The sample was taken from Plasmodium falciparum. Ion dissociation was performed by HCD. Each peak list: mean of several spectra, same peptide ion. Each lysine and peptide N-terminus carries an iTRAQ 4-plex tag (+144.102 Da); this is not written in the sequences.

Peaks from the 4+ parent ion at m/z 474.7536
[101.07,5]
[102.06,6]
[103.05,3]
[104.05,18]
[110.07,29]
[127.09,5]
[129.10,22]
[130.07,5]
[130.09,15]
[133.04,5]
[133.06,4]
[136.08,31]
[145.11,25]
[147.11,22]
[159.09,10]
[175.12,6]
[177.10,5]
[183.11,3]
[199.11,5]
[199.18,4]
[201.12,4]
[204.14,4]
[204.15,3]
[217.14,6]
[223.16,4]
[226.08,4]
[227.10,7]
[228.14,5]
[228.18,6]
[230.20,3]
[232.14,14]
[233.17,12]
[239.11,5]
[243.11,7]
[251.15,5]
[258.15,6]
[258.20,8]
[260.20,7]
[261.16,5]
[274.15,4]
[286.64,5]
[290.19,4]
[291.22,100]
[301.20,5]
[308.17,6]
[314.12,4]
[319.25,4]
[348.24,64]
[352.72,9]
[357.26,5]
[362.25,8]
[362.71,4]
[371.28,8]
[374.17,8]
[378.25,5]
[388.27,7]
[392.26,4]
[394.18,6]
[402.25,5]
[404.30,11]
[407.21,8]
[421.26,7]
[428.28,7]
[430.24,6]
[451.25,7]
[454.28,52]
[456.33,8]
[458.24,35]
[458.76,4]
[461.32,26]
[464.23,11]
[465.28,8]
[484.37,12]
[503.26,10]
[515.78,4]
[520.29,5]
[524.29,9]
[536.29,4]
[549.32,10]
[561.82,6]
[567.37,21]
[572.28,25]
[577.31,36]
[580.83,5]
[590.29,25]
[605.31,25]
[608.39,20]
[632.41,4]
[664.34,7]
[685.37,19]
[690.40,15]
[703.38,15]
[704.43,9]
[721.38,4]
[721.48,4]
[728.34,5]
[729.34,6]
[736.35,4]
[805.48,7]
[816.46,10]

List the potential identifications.
1. SPEFMLNQTHLYK - 99%

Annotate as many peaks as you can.
101.07 is immonium Q, 102.06 is immonium E, 104.05 is immonium M, 110.07 is immonium H, 136.08 is immonium Y, 145.11 is cleaved tag, 204.15 is a1, 232.14 is b1, 291.22 is y1, 301.20 is a2, 352.72 is y4²⁺, 374.17 is int(PEF), 430.24 is a3, 454.28 is y2, 458.24 is b3, 458.76 is y6-NH3²⁺, 515.78 is y7-NH3²⁺, 524.29 is y7²⁺, 567.37 is y3, 577.31 is a4, 580.83 is y8²⁺, 605.31 is b4, 704.43 is y4, 736.35 is b5, 805.48 is y5

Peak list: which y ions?
y1, y2, y3, y4, y5, y7 and y8.

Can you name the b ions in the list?
b1, b3, b4 and b5.

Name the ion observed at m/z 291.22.
The m/z 291.22 peak is y1, meaning the last residue (K), charge 1+.